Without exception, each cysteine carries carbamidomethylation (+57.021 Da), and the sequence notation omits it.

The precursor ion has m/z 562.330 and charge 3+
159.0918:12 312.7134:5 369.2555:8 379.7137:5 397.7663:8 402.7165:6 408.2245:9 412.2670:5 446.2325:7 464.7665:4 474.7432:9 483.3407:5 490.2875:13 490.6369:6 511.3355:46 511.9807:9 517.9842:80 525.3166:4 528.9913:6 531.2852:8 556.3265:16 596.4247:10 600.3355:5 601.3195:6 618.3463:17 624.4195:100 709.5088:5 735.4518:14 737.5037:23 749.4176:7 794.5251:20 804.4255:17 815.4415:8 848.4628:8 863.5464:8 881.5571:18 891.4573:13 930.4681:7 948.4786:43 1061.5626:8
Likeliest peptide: VLAINILGRFLLNND
P(correct): 0.60
Fragment assignments:
  891.4573 y7
  446.2325 y7++
  948.4786 y8
  474.7432 y8++
  1061.5626 y9
  531.2852 y9++
  930.4681 y8-H2O

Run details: The sample analysed here came from Homo sapiens. Recorded for this sample: treatment: in situ SDA crosslinking with UV; fraction: SEC fraction 8. Peptides were produced with trypsin as the protease. The measurements were made on Orbitrap Eclipse.